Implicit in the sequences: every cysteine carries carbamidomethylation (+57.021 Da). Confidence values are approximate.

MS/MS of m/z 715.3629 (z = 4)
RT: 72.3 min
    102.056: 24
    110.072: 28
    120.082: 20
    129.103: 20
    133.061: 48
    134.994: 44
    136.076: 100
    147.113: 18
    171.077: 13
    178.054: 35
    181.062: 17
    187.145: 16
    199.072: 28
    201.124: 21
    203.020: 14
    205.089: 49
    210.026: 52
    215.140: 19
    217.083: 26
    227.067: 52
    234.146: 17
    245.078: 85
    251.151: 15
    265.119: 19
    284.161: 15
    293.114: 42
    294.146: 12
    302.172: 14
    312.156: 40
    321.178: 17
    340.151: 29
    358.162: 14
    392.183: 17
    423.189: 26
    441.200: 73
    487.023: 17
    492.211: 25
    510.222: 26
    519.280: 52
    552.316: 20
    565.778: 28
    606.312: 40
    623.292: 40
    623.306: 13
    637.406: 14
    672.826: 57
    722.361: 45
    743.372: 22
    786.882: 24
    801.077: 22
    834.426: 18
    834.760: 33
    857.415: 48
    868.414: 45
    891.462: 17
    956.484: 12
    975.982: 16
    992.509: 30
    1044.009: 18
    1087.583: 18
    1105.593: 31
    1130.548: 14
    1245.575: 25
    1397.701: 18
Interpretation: EDITSLLHTIYEVVDSSVNHSPTSSK (prob. 99%)
PTMs: none; Chemical formula: C123H196N32O46; Calculated mass: 2857.3981 Da; Precursor error: +8.5 ppm; Intensity explained: 69%; Bonds covered: 17 of 25; Source protein: Protein naked cuticle homolog 1 (NKD1, Q969G9); Position in protein: 154-179; Organism: Homo sapiens; Neutral mass: 2857.422 Da
Marked peaks:
mz,ion
147.113,y1
234.146,y2
321.178,y3
519.280,y5
606.312,y6
743.372,y7
857.415,y8
956.484,y9
1130.548,y11
565.778,y11(2+)
1245.575,y12
623.292,y12(2+)
672.826,y13(2+)
722.361,y14(2+)
786.882,y15(2+)
868.414,y16(2+)
1044.009,y19(2+)
834.426,y23(3+)
245.078,b2
358.162,b3
129.103,y1-H2O
227.067,b2-H2O
340.151,b3-H2O
441.200,b4-H2O
891.462,b8-H2O
992.509,b9-H2O
1105.593,b10-H2O
1397.701,b12-H2O
102.056,a1
217.083,a2
187.145,int. IT-CO
201.124,int. SL
215.140,int. IT
251.151,int. LH
265.119,int. YE-CO
284.161,int. ITS-H2O
293.114,int. YE
302.172,int. ITS
392.183,int. YEV
110.072,imm H
136.076,imm Y
834.760,y23(3+) 13C

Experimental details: The sample under study is from Homo sapiens. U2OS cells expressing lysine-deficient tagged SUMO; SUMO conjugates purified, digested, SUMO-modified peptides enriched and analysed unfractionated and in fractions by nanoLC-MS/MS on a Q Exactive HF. Sample details: strain: U2OS; material: cells; method: Q Exactive HF; fraction: F3. Protein digestion was performed with trypsin. The data were collected using HCD fragmentation.